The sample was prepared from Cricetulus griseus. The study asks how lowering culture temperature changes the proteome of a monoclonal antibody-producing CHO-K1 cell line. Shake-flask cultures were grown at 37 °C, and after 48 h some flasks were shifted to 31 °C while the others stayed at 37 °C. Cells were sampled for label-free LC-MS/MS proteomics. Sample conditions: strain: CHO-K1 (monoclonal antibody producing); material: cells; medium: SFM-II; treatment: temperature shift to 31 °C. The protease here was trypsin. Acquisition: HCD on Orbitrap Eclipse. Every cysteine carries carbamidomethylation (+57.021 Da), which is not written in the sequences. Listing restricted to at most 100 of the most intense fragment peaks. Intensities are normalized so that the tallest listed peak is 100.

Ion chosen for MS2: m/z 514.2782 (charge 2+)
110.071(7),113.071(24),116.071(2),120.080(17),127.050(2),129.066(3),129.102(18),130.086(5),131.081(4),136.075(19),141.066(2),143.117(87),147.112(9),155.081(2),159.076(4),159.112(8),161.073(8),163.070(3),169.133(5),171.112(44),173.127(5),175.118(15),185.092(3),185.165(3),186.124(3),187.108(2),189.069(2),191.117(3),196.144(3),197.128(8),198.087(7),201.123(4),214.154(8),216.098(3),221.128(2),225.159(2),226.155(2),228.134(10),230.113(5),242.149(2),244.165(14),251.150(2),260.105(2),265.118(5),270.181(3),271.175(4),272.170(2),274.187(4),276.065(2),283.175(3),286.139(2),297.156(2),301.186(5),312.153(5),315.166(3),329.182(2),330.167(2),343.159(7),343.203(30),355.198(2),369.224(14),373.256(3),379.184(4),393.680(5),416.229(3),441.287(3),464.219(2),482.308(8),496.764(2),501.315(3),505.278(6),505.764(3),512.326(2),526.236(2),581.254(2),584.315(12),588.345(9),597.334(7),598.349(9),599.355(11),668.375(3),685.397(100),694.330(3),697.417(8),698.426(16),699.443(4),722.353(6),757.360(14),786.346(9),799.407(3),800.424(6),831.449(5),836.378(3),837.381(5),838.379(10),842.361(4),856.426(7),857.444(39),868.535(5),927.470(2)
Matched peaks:
a_2 143.117
b_2 171.112
y_1 175.118
int PS 185.092
int SQ-H2O 198.087
int SQ 216.098
b_3 228.134
y_2 274.187
int LGD 286.139
a_4 315.166
b_4 343.159
y_6(2+) 343.203
y_3 373.256
y_4 501.315
precursor-H2O(2+) 505.278
precursor-NH3(2+) 505.764
y_5 588.345
y_6-NH3 668.375
y_6 685.397
y_7 800.424
y_8 857.444
Rank 1: GLGDPSQVVR, probability 0.99
Elemental formula: C43H74N14O15 | Precursor error: -3.9 ppm | Precursor neutral mass: 1026.542 Da | Order not fixed by the main ion series: G1-L2